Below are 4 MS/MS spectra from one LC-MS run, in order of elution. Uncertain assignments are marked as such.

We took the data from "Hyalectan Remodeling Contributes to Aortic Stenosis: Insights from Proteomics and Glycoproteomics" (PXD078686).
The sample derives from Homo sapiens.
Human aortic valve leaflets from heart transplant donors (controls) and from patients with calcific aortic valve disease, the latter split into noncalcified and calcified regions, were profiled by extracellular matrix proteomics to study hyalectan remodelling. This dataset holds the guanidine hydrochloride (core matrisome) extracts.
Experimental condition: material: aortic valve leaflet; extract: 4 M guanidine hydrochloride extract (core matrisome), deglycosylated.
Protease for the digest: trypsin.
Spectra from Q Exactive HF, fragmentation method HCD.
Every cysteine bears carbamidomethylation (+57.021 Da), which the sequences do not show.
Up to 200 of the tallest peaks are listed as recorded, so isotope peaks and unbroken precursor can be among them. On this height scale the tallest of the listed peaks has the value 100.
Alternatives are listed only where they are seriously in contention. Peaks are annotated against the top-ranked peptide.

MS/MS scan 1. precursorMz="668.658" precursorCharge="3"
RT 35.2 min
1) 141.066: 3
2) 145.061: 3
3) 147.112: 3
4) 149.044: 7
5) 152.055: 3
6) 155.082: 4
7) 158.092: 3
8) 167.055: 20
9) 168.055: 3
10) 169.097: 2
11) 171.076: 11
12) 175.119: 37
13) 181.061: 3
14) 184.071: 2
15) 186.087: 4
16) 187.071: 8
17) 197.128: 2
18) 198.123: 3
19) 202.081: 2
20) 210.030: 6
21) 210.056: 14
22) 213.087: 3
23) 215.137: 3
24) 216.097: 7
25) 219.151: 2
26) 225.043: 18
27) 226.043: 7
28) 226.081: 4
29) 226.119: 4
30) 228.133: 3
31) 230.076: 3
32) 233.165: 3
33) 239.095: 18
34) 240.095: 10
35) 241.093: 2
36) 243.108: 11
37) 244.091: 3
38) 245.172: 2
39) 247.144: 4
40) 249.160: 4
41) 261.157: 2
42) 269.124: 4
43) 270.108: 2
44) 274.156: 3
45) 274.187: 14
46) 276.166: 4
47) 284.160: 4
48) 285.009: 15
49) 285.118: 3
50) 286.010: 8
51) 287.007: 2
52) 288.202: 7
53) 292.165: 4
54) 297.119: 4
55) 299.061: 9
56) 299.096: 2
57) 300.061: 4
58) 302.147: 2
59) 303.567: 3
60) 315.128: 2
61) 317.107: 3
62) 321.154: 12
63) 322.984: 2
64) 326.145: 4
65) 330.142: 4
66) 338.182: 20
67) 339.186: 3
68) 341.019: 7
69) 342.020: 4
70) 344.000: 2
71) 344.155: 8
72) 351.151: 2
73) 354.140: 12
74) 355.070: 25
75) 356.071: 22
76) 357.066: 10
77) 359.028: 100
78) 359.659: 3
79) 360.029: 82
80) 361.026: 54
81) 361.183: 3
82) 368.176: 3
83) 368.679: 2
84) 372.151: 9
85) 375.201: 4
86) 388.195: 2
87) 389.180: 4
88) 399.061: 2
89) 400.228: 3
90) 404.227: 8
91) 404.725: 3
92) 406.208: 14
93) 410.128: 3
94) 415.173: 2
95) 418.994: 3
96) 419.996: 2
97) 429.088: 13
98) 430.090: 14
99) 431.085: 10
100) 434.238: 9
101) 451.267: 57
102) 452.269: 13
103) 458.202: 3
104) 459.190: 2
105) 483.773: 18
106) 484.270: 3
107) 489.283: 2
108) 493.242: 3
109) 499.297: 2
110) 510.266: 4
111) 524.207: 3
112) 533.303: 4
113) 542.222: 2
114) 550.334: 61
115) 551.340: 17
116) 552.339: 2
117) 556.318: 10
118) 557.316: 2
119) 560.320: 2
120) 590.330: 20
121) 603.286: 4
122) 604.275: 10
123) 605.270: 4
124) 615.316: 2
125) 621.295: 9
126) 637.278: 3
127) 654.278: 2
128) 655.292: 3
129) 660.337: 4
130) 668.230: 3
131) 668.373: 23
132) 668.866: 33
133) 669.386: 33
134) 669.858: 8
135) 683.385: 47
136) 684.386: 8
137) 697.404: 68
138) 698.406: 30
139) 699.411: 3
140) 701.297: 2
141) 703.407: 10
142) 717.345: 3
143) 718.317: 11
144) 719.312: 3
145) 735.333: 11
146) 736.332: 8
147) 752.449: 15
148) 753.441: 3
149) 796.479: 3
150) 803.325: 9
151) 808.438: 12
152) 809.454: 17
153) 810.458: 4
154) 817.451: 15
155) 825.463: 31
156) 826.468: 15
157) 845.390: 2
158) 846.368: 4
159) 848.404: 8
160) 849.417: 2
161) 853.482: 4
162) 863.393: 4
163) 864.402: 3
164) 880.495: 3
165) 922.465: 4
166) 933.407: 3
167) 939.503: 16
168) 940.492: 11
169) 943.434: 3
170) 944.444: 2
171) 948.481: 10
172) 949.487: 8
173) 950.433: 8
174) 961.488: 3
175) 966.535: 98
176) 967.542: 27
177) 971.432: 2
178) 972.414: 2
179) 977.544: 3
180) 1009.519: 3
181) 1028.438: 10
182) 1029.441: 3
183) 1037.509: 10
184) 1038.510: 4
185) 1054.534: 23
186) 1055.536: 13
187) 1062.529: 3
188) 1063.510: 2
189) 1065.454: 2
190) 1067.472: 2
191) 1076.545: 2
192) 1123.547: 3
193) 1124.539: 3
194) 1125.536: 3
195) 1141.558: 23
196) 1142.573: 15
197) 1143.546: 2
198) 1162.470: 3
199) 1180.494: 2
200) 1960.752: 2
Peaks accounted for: 175.119 is y1 +R, 338.182 is y2 +Y, 451.267 is y3 +L, 550.334 is y4 +V, 697.404 is y5 +F, 825.463 is y6 +Q, 939.503 is y7 +N, 1054.534 is y8 +N(deam), 1141.558 is y9 +S, 292.165 is b2 +KY, 406.208 is b3 +N, 493.242 is b4 +S, 621.295 is b5 +Q, 735.333 is b6 +N, 368.176 is b6²⁺, 863.393 is b7 +Q, 950.433 is b8 +S, 1065.454 is b9 +N(deam), 654.278 is b11²⁺ +NQ, 158.092 is y1-NH3, 321.154 is y2-NH3, 434.238 is y3-NH3, 533.303 is y4-NH3, 808.438 is y6-NH3, 922.465 is y7-NH3, 1037.509 is y8-NH3, 1123.547 is y9-H2O, 1124.539 is y9-NH3, 274.156 is b2-H2O, 388.195 is b3-H2O, 389.180 is b3-NH3, 603.286 is b5-H2O, 604.275 is b5-NH3, 302.147 is b5-H2O²⁺, 718.317 is b6-NH3, 359.659 is b6-NH3²⁺, 845.390 is b7-H2O, 846.368 is b7-NH3, 933.407 is b8-NH3, 1162.470 is b10-NH3, 299.096 is int SN(deam)N-H2O, 317.107 is int SN(deam)N, 330.142 is int NSQ, 375.201 is int QFV, 458.202 is int SQNQ, 339.186 is y2 iso1, 368.679 is b6²⁺ iso1, 452.269 is y3 iso1, 551.340 is y4 iso1, 552.339 is y4 iso2, 698.406 is y5 iso1, 699.411 is y5 iso2, 736.332 is b6 iso1, 826.468 is y6 iso1, 864.402 is b7 iso1, 1038.510 is y8-NH3 iso1, 1055.536 is y8 iso1, 1125.536 is y9-NH3 iso1
Interpretation: KYNSQNQSN(deam)NQFVLYR
Estimated confidence: likely
Could also be: KYNSQNQSNN(deam)QFVLYR (unlikely)
Positional isomers that this scan does not fully resolve.

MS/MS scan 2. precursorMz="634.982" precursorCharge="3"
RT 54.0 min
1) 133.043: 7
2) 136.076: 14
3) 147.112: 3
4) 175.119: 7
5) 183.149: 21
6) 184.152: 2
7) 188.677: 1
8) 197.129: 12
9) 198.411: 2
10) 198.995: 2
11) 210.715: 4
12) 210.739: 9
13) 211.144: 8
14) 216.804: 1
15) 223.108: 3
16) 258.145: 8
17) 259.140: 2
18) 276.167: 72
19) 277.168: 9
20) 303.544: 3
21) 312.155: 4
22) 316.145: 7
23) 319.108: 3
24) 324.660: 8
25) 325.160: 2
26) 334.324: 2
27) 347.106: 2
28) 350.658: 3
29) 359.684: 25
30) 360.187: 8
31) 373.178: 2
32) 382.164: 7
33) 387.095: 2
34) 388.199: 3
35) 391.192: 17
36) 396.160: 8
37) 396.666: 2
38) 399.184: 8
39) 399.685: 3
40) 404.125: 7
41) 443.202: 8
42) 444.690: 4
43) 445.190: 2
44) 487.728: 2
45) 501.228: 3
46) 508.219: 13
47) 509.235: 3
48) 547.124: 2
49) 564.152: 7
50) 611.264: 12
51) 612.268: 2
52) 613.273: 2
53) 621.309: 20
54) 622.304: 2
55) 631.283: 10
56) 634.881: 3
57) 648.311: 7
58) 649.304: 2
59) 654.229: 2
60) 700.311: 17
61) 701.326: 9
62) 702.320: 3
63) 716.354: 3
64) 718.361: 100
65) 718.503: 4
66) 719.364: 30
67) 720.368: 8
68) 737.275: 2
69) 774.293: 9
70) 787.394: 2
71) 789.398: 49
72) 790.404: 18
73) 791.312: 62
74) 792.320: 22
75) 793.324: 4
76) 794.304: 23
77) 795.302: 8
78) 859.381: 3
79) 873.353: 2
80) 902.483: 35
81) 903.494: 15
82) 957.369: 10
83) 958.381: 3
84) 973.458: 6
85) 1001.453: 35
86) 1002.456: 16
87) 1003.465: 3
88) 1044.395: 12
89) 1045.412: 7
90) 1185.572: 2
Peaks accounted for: 175.119 is y1 +R, 276.167 is y2 +T, 391.192 is y3 +D, 716.354 is y6 +PLN(deam), 787.394 is y7 +A, 388.199 is b3 +KVC, 631.283 is b5 +QD, 316.145 is b5²⁺, 791.312 is b6 +C, 396.160 is b6²⁺, 444.690 is b7²⁺ +P, 1001.453 is b8 +L, 501.228 is b8²⁺, 1185.572 is b10 +LA, 259.140 is y2-NH3, 373.178 is y3-H2O, 211.144 is b2-NH3, 774.293 is b6-NH3, 973.458 is a8, 404.125 is int CQD, 445.190 is int LN(deam)DT, 564.152 is int CQDC, 133.043 is imm. C(cam), 277.168 is y2 iso1, 396.666 is b6²⁺ iso1, 792.320 is b6 iso1, 793.324 is b6 iso2, 1002.456 is b8 iso1, 1003.465 is b8 iso2
Interpretation: KVCQDCPLLAPLN(deam)DTR as its M+2 isotope
Estimated confidence: probable
Residues the ladder does not order: K1-C3, Q4-D5, P11-N13

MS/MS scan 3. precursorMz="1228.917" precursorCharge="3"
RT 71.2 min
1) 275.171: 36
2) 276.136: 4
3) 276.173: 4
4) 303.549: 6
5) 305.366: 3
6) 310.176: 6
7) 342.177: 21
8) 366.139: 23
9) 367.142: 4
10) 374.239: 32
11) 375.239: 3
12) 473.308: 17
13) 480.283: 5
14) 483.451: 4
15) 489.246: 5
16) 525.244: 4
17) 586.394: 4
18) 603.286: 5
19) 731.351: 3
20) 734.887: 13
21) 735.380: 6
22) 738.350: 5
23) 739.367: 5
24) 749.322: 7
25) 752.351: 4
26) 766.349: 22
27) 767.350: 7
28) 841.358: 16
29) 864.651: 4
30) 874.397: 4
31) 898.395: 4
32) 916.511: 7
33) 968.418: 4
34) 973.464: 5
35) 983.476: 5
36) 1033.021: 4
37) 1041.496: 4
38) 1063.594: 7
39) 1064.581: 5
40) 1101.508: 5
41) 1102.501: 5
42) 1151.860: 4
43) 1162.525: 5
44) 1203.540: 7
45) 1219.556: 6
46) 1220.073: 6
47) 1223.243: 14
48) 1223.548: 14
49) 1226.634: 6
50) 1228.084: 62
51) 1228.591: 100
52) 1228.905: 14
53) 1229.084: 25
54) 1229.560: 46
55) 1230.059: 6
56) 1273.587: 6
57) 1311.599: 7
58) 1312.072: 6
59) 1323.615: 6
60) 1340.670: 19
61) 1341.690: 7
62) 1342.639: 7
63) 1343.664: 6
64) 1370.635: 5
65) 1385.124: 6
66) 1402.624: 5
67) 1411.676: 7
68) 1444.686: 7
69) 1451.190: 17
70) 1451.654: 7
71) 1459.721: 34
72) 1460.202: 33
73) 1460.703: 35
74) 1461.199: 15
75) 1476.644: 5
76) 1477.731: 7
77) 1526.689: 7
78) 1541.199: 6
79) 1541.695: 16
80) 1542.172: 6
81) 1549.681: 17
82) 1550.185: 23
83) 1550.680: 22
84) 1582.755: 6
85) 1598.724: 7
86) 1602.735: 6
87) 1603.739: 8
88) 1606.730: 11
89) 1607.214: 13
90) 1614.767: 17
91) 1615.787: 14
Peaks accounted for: 275.171 is y3 +AGK, 374.239 is y4 +V, 473.308 is y5 +V, 586.394 is y6 +I, 916.511 is y10, 1063.594 is y11 +F, 1226.634 is y12 +Y, 1340.670 is y13 +N, 1477.731 is y14 +H, 739.367 is y14²⁺, 1411.676 is y26²⁺, 1460.202 is y27²⁺ +P, 1598.724 is y29²⁺ +NY, 342.177 is b3 +NVQ, 489.246 is b4 +F, 603.286 is b5 +N, 766.349 is b6 +Y, 1101.508 is b9 +PHT, 752.351 is b13²⁺, 1602.735 is b14 +V, 973.464 is b17²⁺ +TQN, 1311.599 is b22²⁺, 1385.124 is b23²⁺ +F, 1606.730 is b28²⁺, 1459.721 is y14-H2O, 1451.190 is y27-H2O²⁺, 749.322 is b6-NH3, 1370.635 is b12-H2O, 1476.644 is b26-H2O²⁺, 1541.199 is b27-H2O²⁺, 1541.695 is b27-NH3²⁺, 1223.243 is precursor-NH3³⁺, 276.136 is int QF, 276.173 is y3 iso1, 375.239 is y4 iso1, 767.350 is b6 iso1, 1460.703 is y27²⁺ iso1, 1461.199 is y27²⁺ iso2, 1603.739 is b14 iso1
Interpretation: NVQFNYPHTSVTDVTQNN(deam)FHNYFGGSEIVVAGK
Estimated confidence: possible
Could also be: NVQFNYPHTSVTDVTQN(deam)NFHNYFGGSEIVVAGK (unlikely); NVQFNYPHTSVTDVTQ(deam)NNFHNYFGGSEIVVAGK (unlikely)
Positional isomers that this scan does not fully resolve.

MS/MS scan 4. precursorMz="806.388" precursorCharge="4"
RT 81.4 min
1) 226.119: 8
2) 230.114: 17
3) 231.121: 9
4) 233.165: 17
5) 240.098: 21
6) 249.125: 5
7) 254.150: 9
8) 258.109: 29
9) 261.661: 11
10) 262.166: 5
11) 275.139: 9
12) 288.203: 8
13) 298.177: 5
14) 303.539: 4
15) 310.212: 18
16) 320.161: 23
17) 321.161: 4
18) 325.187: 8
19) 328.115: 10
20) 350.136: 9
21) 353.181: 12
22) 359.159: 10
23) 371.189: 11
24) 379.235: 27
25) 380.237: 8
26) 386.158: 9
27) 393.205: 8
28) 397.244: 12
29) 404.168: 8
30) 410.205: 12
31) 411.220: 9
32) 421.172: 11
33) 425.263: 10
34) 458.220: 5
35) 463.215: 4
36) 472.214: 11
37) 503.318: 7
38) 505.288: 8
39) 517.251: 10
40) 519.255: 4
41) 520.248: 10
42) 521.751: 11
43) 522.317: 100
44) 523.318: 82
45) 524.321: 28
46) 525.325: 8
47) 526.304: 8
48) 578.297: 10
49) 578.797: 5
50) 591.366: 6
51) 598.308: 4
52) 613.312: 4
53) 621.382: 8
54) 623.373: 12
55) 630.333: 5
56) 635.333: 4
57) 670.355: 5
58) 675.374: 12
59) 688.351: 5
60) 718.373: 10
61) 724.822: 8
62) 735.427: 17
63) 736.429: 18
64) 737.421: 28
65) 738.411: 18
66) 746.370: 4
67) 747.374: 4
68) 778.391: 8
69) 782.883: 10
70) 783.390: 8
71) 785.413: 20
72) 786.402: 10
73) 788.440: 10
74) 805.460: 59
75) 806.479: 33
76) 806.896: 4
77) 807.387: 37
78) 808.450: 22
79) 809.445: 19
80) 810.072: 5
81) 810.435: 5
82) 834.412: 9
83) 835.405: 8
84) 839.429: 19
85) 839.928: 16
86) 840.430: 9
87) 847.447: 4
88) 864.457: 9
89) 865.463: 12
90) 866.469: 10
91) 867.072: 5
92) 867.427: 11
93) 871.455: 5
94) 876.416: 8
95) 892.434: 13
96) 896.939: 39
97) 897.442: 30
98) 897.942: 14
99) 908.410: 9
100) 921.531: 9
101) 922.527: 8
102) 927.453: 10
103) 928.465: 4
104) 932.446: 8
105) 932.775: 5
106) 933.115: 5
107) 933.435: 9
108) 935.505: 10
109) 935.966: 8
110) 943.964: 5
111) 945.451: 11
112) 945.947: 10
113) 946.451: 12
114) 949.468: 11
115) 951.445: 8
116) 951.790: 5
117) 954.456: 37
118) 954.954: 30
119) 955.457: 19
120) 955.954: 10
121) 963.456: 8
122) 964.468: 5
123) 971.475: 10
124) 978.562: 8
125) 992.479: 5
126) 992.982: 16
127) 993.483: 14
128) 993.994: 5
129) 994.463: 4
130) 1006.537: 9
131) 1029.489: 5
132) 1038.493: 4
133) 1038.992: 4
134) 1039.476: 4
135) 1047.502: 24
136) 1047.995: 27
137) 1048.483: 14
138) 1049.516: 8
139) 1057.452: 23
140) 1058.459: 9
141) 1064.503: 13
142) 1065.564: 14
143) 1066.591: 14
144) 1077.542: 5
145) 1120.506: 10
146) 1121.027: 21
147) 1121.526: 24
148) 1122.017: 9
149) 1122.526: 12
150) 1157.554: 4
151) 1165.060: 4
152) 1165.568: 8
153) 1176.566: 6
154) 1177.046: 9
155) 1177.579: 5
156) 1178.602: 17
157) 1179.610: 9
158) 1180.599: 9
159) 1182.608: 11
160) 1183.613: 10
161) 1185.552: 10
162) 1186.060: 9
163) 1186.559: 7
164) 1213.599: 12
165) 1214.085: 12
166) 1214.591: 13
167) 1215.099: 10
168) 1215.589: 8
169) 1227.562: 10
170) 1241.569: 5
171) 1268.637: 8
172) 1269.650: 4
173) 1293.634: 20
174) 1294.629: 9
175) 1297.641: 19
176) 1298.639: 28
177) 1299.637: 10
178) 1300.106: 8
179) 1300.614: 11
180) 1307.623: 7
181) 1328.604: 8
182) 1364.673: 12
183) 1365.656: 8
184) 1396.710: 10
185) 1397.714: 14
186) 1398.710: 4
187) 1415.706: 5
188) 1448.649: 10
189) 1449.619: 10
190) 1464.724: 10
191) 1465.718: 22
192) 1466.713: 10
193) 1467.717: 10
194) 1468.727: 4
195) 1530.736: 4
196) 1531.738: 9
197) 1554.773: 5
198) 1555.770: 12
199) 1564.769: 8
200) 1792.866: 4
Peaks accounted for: 778.391 is y6, 1077.542 is y9 +EGL, 1178.602 is y10 +T, 1307.623 is y11 +E, 718.373 is y12²⁺ +K, 1564.769 is y13 +E, 782.883 is y13²⁺, 839.429 is y14²⁺ +L, 1792.866 is y15 +N(deam), 896.939 is y15²⁺, 598.308 is y15³⁺, 954.456 is y16²⁺ +D, 1047.502 is y17²⁺ +W, 1121.027 is y18²⁺ +F, 1185.552 is y19²⁺ +E, 1300.106 is y21²⁺ +TQ, 867.072 is y21³⁺, 932.446 is y23³⁺ +PV, 951.445 is y24³⁺ +G, 258.109 is b2 +EQ, 371.189 is b3 +L, 945.451 is y16-H2O²⁺, 1038.493 is y17-H2O²⁺, 1176.566 is y19-H2O²⁺, 1177.046 is y19-NH3²⁺, 240.098 is b2-H2O, 353.181 is b3-H2O, 410.205 is b4-H2O, 1297.641 is b11-H2O, 949.468 is b16-H2O²⁺, 1064.503 is b18-H2O²⁺, 1214.085 is b21-H2O²⁺, 230.114 is a2, 254.150 is int GPV, 298.177 is int PVT, 359.159 is int TQE, 783.390 is y13²⁺ iso1, 839.928 is y14²⁺ iso1, 840.430 is y14²⁺ iso2, 897.442 is y15²⁺ iso1, 897.942 is y15²⁺ iso2, 932.775 is y23³⁺ iso1, 933.115 is y23³⁺ iso2, 945.947 is y16-H2O²⁺ iso1, 946.451 is y16-H2O²⁺ iso2, 954.954 is y16²⁺ iso1, 955.457 is y16²⁺ iso2, 955.954 is y16²⁺ iso3, 1038.992 is y17-H2O²⁺ iso1, 1047.995 is y17²⁺ iso1, 1121.526 is y18²⁺ iso1, 1179.610 is y10 iso1, 1186.060 is y19²⁺ iso1, 1186.559 is y19²⁺ iso2, 1214.591 is b21-H2O²⁺ iso1, 1215.099 is b21-H2O²⁺ iso2, 1298.639 is b11-H2O iso1, 1299.637 is b11-H2O iso2, 1300.614 is y21²⁺ iso1
Interpretation: EQLGPVTQEFWDN(deam)LEKETEGLRQEMSK
Estimated confidence: confident
Residues the ladder does not order: E1-Q2, P5-V6, T7-Q8, E19-L21, R22-K27